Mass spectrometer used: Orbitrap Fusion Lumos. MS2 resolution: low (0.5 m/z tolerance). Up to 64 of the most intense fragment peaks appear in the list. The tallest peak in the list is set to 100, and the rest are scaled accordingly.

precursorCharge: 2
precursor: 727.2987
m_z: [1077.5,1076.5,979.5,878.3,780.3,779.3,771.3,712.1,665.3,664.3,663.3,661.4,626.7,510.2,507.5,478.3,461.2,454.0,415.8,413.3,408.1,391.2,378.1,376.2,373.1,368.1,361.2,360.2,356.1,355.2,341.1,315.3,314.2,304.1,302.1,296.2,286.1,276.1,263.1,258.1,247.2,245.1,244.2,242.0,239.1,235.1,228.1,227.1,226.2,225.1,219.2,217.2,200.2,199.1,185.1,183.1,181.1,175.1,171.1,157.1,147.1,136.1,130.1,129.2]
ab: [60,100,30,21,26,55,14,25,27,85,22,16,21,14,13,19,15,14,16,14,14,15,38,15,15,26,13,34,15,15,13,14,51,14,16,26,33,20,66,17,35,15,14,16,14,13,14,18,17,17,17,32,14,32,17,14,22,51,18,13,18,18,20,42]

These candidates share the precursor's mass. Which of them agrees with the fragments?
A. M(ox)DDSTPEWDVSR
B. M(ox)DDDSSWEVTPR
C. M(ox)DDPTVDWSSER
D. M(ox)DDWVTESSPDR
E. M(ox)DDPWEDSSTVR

Select C (M(ox)DDPTVDWSSER).

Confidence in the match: firm
Interpreted peaks: 157.1 (y1-H2O), 175.1 (y1), 235.1 (a2), 245.1 (b2-H2O), 263.1 (b2), 286.1 (y2-H2O), 304.1 (y2), 378.1 (b3), 391.2 (y3), 461.2 (y4-NH3), 478.3 (y4), 664.3 (y5), 665.3 (y5+i), 779.3 (y6), 780.3 (y6+i), 878.3 (y7), 979.5 (y8), 1076.5 (y9), 1077.5 (y9+i)